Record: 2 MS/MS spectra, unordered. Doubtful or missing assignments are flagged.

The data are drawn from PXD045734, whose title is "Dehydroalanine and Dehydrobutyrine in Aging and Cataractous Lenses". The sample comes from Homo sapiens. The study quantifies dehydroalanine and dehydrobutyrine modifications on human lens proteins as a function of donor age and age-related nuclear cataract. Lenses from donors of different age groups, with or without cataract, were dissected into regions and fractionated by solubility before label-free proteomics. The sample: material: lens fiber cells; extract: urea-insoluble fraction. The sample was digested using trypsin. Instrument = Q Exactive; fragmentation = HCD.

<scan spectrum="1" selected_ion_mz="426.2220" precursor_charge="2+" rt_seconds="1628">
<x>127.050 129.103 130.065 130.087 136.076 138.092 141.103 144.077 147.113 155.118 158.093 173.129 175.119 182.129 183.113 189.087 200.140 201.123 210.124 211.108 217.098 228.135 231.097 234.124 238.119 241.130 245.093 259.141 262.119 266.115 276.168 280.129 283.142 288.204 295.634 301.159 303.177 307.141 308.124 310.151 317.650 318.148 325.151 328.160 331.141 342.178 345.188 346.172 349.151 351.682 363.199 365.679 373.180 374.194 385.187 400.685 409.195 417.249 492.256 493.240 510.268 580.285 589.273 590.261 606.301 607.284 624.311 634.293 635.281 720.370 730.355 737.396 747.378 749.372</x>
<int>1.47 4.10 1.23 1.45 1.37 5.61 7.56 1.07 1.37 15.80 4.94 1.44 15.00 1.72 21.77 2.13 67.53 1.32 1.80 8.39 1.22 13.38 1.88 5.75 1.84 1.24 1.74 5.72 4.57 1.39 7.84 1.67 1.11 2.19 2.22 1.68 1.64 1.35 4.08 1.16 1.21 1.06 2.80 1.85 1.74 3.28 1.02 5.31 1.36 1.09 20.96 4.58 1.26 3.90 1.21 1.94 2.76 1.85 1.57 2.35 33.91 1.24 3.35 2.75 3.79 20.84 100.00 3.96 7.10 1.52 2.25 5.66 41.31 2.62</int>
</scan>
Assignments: y1 (175.119); y2 (276.168); y3 (363.199); y4 (510.268); y5 (624.311); y6 (737.396); b2 (228.135); b3 (342.178); y1-NH3 (158.093); y2-NH3 (259.141); y3-H2O (345.188); y3-NH3 (346.172); y4-H2O (492.256); y4-NH3 (493.240); y5-H2O (606.301); y5-NH3 (607.284); y6-NH3 (720.370); b2-H2O (210.124); b2-NH3 (211.108); b3-NH3 (325.151); a2 (200.140); internal ST (189.087); internal NF-CO (234.124); internal NF (262.119); internal NFS-H2O (331.141); internal NFS (349.151)
Proposed peptide: NLNFSTR
Confidence: near certain, 99%
Formula: C36H58N12O12
Precursor error: -0.3 ppm
Matched intensity: 65%
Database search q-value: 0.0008
Protein match: Neuronal cell adhesion molecule (NRCAM, Q92823)
Precursor neutral mass: 850.429 Da
Stretches of unproven order: none

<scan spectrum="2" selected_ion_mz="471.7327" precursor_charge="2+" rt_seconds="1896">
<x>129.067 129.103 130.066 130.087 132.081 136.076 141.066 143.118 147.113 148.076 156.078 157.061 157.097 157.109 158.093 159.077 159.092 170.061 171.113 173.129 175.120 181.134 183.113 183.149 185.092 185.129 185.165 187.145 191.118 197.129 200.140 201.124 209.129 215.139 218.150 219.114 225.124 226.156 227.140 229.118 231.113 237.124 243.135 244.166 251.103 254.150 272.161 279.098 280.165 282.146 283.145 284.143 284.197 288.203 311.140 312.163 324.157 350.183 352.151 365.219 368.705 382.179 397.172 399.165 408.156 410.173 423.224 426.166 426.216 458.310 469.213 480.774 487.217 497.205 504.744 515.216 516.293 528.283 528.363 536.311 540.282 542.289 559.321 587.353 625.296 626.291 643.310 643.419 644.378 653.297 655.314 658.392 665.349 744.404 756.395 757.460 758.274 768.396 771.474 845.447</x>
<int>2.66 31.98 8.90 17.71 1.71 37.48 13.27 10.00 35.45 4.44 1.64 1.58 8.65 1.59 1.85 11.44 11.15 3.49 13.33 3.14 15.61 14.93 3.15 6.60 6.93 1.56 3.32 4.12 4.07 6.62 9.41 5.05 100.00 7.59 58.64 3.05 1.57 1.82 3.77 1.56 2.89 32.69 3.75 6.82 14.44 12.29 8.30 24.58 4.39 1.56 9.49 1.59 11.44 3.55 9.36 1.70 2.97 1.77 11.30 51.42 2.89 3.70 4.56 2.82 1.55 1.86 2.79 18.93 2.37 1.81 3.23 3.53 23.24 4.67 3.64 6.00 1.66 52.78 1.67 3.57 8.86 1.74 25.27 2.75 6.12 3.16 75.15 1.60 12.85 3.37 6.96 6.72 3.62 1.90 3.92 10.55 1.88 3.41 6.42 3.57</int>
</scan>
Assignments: none
Proposed peptide: no reliable match
Precursor neutral mass: 941.451 Da